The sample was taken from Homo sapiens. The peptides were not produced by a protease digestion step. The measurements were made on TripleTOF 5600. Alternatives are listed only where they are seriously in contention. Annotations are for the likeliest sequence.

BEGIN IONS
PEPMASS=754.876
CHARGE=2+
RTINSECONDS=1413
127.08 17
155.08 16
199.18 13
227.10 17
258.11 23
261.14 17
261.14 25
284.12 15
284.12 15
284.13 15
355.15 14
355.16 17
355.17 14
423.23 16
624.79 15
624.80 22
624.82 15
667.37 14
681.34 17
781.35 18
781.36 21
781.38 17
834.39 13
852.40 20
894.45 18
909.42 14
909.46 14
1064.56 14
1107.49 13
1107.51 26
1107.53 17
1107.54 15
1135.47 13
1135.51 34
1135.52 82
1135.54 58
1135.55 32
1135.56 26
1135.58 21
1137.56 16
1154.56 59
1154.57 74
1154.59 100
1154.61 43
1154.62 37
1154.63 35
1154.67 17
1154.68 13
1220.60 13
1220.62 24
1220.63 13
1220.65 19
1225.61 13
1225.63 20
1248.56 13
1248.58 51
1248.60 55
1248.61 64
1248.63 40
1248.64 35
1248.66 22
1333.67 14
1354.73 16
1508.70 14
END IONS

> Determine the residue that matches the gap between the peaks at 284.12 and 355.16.
For a gap of 71.04, the match is alanine (A), with residue mass 71.04.

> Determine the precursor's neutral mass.
A neutral mass of 1507.737 Da follows from (m/z − 1.00728) × 2.

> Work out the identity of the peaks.
261.14 y2 +LE, 1154.59 y9, 1225.63 y10 +A, 155.08 b2 +GP, 284.12 b3 +E, 355.16 b4 +A, 909.42 b8, 1135.52 b10 +PE, 1248.60 b11 +L, 624.80 b11++, 681.34 b12++ +L, 1137.56 y9-NH3, 127.08 a2, 1107.53 a10, 1220.60 a11, 781.36 int(PWRDPE)

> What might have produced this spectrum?
1) GPEAPWRDPELLE | confident, 99%